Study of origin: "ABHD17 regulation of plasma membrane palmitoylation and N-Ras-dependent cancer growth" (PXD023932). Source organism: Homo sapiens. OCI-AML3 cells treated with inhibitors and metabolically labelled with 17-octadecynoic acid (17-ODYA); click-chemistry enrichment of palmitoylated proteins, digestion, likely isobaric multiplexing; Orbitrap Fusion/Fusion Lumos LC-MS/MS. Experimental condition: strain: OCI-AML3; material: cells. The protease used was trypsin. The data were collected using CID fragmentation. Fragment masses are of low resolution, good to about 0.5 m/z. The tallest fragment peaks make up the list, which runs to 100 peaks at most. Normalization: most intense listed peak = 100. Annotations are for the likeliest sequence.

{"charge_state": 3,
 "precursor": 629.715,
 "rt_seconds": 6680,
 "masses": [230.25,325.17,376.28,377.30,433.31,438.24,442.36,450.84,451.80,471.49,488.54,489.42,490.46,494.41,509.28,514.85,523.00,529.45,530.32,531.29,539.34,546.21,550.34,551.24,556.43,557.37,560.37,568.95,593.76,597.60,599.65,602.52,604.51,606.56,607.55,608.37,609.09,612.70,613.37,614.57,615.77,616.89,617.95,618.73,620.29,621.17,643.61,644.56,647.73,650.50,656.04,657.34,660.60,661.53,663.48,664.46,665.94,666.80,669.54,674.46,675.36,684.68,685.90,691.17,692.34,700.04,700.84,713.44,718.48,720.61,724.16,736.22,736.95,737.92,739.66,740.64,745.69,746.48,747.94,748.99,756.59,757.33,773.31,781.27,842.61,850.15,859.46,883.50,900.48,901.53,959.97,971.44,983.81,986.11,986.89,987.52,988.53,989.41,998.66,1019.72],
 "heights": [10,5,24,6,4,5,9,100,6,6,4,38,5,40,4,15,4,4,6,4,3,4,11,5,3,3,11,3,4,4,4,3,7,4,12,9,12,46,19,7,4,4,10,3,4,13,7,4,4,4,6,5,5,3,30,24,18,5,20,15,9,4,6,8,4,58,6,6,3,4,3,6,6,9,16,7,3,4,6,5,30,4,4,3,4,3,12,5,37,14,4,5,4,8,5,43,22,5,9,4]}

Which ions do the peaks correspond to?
{"376.28": "y(1)", "377.30": "y(1) isotope", "450.84": "y(6)(2+)", "489.42": "y(2)", "490.46": "y(2) isotope", "494.41": "b(9)(2+)", "514.85": "y(7)(2+)", "550.34": "b(5)", "551.24": "b(5) isotope", "560.37": "y(3)", "607.55": "b(11)(2+)", "612.70": "y(9)(2+)", "663.48": "b(6)", "669.54": "y(10)(2+)", "674.46": "y(4)", "691.17": "b(13)-18(2+)", "700.04": "b(13)(2+)", "756.59": "b(14)(2+)", "859.46": "b(8)", "900.48": "y(6)", "901.53": "y(6) isotope", "987.52": "b(9)", "988.53": "b(9) isotope"}

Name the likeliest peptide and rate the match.
ISHLVLPVQPENALK[TMT6plex] (firm, 99%)

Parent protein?
Torsin-1A-interacting protein 1 (TOR1AIP1, Q5JTV8), residues 564 to 578.

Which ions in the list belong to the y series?
y1, y2, y3, y4, y6, y7, y9 and y10.